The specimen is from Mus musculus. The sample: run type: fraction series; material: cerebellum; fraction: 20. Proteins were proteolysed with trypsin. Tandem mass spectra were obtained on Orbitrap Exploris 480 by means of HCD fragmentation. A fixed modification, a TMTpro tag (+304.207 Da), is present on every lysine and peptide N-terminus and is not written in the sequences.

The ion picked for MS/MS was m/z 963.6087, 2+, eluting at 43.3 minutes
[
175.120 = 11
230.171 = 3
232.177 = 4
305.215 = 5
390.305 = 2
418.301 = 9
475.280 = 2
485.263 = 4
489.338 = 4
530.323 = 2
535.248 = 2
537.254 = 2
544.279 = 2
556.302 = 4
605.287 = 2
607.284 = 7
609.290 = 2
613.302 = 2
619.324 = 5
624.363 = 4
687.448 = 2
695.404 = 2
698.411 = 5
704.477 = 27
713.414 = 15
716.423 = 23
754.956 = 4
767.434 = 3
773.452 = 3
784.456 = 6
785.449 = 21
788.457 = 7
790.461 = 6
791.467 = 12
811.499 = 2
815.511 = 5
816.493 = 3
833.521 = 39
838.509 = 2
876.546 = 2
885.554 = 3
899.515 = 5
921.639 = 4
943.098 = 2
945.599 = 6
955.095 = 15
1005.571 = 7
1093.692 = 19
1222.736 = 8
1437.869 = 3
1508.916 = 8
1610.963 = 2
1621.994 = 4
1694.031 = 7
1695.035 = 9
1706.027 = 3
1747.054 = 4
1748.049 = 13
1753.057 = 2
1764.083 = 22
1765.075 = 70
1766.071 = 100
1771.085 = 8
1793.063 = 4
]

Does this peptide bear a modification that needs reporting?
No, none to report.

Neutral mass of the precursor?
Using (m/z − 1.00728) × 2, the mass is 1925.203 Da.

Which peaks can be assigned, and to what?
y1 at 175.120, y3 at 704.477, y4 at 833.521, y6 at 1005.571, y7 at 1437.869, y8 at 1508.916, y8++ at 754.956, b1 at 418.301, b2 at 489.338, b3 at 921.639, b5 at 1093.692, b6 at 1222.736, b8++ at 876.546, y3-NH3 at 687.448, y4-H2O at 815.511, y4-NH3 at 816.493, a1 at 390.305, precursor-NH3++ at 955.095, tag ion at 305.215

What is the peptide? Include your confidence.
  LAKGDEPKR | 0.99

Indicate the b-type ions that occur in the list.
b1, b2, b3, b5, b6 and b8.

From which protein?
Histone H1.0 (H1-0, P10922), residues 95 to 103; the same sequence is also encoded elsewhere (other genes: 1).

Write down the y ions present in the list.
y1, y3, y4, y6, y7 and y8.